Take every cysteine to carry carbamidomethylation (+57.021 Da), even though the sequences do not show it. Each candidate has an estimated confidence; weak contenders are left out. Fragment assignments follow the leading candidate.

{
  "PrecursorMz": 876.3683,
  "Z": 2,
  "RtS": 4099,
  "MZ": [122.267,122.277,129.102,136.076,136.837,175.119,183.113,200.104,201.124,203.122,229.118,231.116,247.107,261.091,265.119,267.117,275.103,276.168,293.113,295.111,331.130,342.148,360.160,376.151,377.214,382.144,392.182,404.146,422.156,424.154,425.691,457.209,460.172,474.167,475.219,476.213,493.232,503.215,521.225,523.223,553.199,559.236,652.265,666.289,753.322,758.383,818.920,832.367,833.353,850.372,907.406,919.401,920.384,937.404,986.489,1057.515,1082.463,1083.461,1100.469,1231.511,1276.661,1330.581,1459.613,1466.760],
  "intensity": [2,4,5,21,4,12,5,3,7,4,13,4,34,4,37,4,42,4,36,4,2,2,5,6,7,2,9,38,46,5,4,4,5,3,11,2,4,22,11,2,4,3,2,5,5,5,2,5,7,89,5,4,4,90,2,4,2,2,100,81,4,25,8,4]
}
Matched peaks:
imm(Y): 136.076
y1: 175.119
internal EV-28: 201.124
internal VM-28: 203.122
internal EV: 229.118
internal VM: 231.116
a2: 265.119
internal MY-28: 267.117
b2-18: 275.103
y2: 276.168
b2: 293.113
internal MY: 295.111
internal EVM-18: 342.148
internal EVM: 360.160
y3: 377.214
internal MYS: 382.144
internal YEV: 392.182
b3-18: 404.146
b3: 422.156
y7^2: 425.691
internal PSCE: 474.167
a4: 493.232
b4-18: 503.215
b4: 521.225
internal YEVM: 523.223
b5: 652.265
y5: 666.289
y6: 753.322
y7-18: 832.367
y7-17: 833.353
y7: 850.372
y8-18: 919.401
y8-17: 920.384
y8: 937.404
y9-18: 1082.463
y9-18+i: 1083.461
y9: 1100.469
y10: 1231.511
y11: 1330.581
y12: 1459.613
Assignment: EYEVMYSPSCETTR (confident, 99%)
Chemical formula: C73H110N18O28S2
Calculated mass: 1750.7178 Da
Mass error: +2.4 ppm
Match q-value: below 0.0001
Protein's organism: Mus musculus

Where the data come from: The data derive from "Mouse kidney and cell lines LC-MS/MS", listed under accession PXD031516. This sample is of Mus musculus origin. The sample: genotype: wild type. The proteins underwent trypsin digestion. Fragmentation used: HCD.